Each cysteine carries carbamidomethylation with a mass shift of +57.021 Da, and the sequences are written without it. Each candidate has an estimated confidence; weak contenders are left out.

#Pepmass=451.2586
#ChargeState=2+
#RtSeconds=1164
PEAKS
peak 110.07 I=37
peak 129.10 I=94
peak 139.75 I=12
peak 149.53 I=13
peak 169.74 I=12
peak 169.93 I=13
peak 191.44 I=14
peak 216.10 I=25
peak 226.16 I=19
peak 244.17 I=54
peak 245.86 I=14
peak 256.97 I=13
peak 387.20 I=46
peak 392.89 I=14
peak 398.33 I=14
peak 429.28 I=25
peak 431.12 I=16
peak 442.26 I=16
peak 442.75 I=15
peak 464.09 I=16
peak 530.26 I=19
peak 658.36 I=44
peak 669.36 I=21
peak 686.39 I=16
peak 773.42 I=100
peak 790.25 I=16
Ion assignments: y2 +PK = 244.17, y4 +GK = 429.28, y6 +QE = 686.39, y7 +S = 773.42, b5 = 530.26, b6 +K = 658.36, y1-H2O = 129.10, y2-H2O = 226.16, y6-NH3 = 669.36, p-H2O 2+ = 442.26, p-NH3 2+ = 442.75, int(SQ) = 216.10
Suggested sequence: KSQEGKPK
Certainty: 99%
Competing matches: none close
Chemical formula: C38H68N12O13
Error: -0.3 ppm
Matched intensity: 64%
Bond coverage: 5 of 7
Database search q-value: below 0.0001
From protein: Calpastatin (CAST, P20810)
Location: 51-58
Organism: Homo sapiens
Stretches of unproven order: Q3-E4, P7-K8

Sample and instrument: organism=Homo sapiens. Conditions of this sample: strain: Huh7.5; material: hepatoma cells; treatment: transfected with eYFP-ATZ; extract: GFP-Trap pull-down of eYFP-ATZ. Enzyme used for proteolysis: trypsin. The fragmentation method was HCD.